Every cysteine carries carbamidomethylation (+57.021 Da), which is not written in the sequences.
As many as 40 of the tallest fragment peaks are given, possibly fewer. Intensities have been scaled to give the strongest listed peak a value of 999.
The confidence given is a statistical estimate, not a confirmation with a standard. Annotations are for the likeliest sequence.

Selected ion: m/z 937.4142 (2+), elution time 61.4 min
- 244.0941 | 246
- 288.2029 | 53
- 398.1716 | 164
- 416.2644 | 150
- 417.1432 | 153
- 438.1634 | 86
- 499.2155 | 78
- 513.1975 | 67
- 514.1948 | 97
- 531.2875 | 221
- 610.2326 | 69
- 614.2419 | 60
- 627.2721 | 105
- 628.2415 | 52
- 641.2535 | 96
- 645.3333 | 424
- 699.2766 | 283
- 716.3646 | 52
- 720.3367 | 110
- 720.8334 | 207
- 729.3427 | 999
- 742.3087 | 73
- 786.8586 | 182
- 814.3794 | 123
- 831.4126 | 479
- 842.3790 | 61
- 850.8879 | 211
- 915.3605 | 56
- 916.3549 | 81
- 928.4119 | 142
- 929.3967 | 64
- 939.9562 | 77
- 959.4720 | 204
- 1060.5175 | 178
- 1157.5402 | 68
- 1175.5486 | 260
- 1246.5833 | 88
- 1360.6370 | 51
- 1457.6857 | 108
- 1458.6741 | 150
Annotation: y2 +LR at 288.2029; y3 +Q at 416.2644; y4 +D at 531.2875; y5 +N at 645.3333; y6 +W at 831.4126; y7 +Q at 959.4720; y8 +T at 1060.5175; y9 +D at 1175.5486; y10 +A at 1246.5833; y11 +N at 1360.6370; y12 +P at 1457.6857; y12^2+ at 729.3427; y13^2+ +D at 786.8586; y14^2+ +Q at 850.8879; b3 +(+42.01)-MQD at 417.1432; b4 +P at 514.1948; b5 +N at 628.2415; b6 +A at 699.2766; b8 +DT at 915.3605; y6-17 at 814.3794; y9-18 at 1157.5402; y12-18^2+ at 720.3367; y12-17^2+ at 720.8334; y14-17^2+ at 842.3790; b5-18 at 610.2326; prec-18^2+ at 928.4119; internal-QD at 244.0941; internal-PNADT at 499.2155; internal-PNADTQ at 627.2721
Sequence: (+42.01)-MQDPNADTQWNDQLR - 0.99
Mods: acetylation on the N-terminus
Molecular formula: C77H116N24O29S
Theoretical neutral mass: 1872.8061 Da
Intensity explained: 85%
Measured neutral mass: 1872.814 Da

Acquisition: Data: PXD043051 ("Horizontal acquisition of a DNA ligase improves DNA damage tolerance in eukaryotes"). Sample organism: Adineta vaga. Experimental condition: material: whole animal soluble protein extract. The protease used was trypsin. The instrument in this experiment was timsTOF Pro.